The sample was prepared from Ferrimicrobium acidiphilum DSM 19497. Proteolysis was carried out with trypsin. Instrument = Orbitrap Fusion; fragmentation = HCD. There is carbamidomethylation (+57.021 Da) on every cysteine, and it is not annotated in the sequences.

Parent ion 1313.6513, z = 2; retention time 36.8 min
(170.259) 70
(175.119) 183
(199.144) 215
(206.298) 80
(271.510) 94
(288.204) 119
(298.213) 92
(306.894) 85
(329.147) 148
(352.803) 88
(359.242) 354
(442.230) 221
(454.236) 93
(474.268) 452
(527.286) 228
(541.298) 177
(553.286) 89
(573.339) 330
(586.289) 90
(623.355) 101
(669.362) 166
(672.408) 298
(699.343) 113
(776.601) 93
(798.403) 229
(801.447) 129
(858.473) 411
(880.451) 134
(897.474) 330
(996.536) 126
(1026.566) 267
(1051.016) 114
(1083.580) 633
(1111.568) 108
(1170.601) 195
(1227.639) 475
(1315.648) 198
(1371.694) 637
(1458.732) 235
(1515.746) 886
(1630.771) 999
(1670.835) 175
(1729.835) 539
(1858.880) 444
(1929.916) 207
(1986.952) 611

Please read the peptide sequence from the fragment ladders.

Precursor at m/z 1313.6513 and 2+, hence neutral mass 2625.288 Da.

Reading the y ions from the C-terminus, with water plus a proton (19.018) as the start:
y1 175.119: +156.101 = R
y2 288.204: +113.085 = L/I
y3 359.242: +71.038 = A
y4 474.268: +115.026 = D
y5 573.339: +99.071 = V
y6 672.408: +99.069 = V
y7 801.447: +129.039 = E
y8 858.473: +57.026 = G
y10 1026.566: +168.093 = a gap that may be A + P (this step gives no order)
y11 1083.580: +57.014 = G
y12 1170.601: +87.021 = S
y13 1227.639: +57.038 = G
y15 1371.694: +144.055 = a gap that may be G + S (this step gives no order)
y16 1458.732: +87.038 = S
y17 1515.746: +57.014 = G
y18 1630.771: +115.025 = D
y19 1729.835: +99.064 = V
y20 1858.880: +129.045 = E
y21 1929.916: +71.036 = A
y22 1986.952: +57.036 = G
MH+ - last y ion: 639.34 = an unassigned stretch

Start at 1.007 (a proton) and follow the b series from the N-terminus:
b2 199.144: +198.137 = perhaps V + V
b3 298.213: +99.069 = V
b5 527.286: +229.073 = a gap that may be D + N (this step gives no order)
b ion 897.474: +370.188 = an unassigned stretch
b ion 996.536: +99.062 = V
b ion 1111.568: +115.032 = D

b 527.286 plus y 1986.952 differs from the neutral mass plus two protons by 113.06 = L/I

So far the sequence reads [198.137]V[229.073]LGAEVDGS[144.055]GSG[168.093]GEVVDALR, with masses in place of the unread parts. I and L are not distinguished.

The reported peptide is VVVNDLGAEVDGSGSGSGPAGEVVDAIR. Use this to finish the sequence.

198.137: VV, 198.137 by calculation
229.073: ND, 229.070 by calculation
144.055: GS, 144.053 by calculation
168.093: PA, 168.090 by calculation
Calculated mass 2625.288 Da; observed 2625.288 Da.

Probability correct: 99%
Assigned peaks:
y1 175.119
y2 288.204
y3 359.242
y4 474.268
y5 573.339
y6 672.408
y7 801.447
y8 858.473
y10 1026.566
y11 1083.580
y12 1170.601
y13 1227.639
y15 1371.694
y16 1458.732
y17 1515.746
y18 1630.771
y19 1729.835
y20 1858.880
y21 1929.916
y22 1986.952
b2 199.144
b3 298.213
b5 527.286
b9 897.474
b10 996.536
b11 1111.568
b9-NH3 880.451
int(VND) 329.147
int(VNDL) 442.230